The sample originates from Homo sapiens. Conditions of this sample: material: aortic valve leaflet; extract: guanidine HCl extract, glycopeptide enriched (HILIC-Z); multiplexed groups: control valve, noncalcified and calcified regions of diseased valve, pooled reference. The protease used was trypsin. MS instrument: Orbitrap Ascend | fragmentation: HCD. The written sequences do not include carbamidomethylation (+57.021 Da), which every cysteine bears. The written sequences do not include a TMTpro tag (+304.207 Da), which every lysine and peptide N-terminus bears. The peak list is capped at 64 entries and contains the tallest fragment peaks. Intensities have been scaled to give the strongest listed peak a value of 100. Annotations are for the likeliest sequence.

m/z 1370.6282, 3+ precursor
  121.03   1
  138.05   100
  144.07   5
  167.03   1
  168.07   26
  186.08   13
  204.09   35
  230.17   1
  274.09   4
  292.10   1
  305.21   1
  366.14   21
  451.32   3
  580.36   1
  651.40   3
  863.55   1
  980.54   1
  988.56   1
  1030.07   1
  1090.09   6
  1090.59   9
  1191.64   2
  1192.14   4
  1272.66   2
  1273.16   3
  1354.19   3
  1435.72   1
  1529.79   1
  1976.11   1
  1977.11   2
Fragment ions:
oxonium HexNAc fragment 138.05
oxonium HexNAc fragment 144.07
oxonium HexNAc-2H2O 168.07
oxonium HexNAc-H2O 186.08
oxonium HexNAc 204.09
tag ion 305.21
oxonium HexHexNAc 366.14
y1 451.32
y2 580.36
y3 651.40
y5 863.55
Y0 2+ 988.56
Y1 2+ 1090.09
Y1 2+ iso1 1090.59
Y2 2+ 1191.64
Y2 2+ iso1 1192.14
Y3 2+ 1272.66
Y3 2+ iso1 1273.16
Y0 1976.11
Y0 iso1 1977.11
Best match: NMTLFSDLVAEK with an N-glycan of about 2134 Da, composition not settled (90%)
Neutral mass: 4108.863 Da